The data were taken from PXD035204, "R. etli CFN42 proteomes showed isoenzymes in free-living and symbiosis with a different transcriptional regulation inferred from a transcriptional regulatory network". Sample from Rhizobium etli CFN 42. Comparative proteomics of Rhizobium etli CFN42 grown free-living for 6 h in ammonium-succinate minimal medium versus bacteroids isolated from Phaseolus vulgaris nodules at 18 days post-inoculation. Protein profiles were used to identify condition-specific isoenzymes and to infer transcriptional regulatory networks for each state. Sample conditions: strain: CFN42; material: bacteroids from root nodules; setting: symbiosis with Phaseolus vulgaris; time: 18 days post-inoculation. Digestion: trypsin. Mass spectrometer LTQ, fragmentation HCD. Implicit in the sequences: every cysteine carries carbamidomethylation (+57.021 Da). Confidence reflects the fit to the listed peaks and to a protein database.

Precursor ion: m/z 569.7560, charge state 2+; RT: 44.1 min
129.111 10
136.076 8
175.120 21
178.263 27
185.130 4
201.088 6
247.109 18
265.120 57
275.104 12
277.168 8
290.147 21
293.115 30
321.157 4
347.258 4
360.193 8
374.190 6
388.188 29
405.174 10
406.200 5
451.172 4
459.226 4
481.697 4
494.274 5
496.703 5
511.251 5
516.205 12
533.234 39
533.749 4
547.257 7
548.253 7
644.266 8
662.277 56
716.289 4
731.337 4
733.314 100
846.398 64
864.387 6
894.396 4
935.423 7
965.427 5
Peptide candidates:
1. EYLAEQDDR - 99%
Mods: none | Molecular formula: C47H71N13O20 | Protein: Alanine--tRNA ligase (alaS, Q2K7T4) | Taxon: Rhizobium etli | Order taken from the database: E1-Y2
Assignments:
129.111 10 unknown
136.076 8 imm(Y)
175.120 21 y1
178.263 27 unknown
185.130 4 int LA
201.088 6 int AE
247.109 18 unknown
265.120 57 a2
275.104 12 b2-H2O
277.168 8 unknown
290.147 21 y2
293.115 30 b2
321.157 4 unknown
347.258 4 unknown
360.193 8 unknown
374.190 6 unknown
388.188 29 b3-H2O
405.174 10 y3
406.200 5 b3
451.172 4 unknown
459.226 4 b4-H2O
481.697 4 unknown
494.274 5 unknown
496.703 5 unknown
511.251 5 unknown
516.205 12 y4-NH3
533.234 39 y4
533.749 4 unknown
547.257 7 unknown
548.253 7 unknown
644.266 8 y5-H2O
662.277 56 y5
716.289 4 y6-NH3
731.337 4 unknown
733.314 100 y6
846.398 64 y7
864.387 6 unknown
894.396 4 unknown
935.423 7 unknown
965.427 5 unknown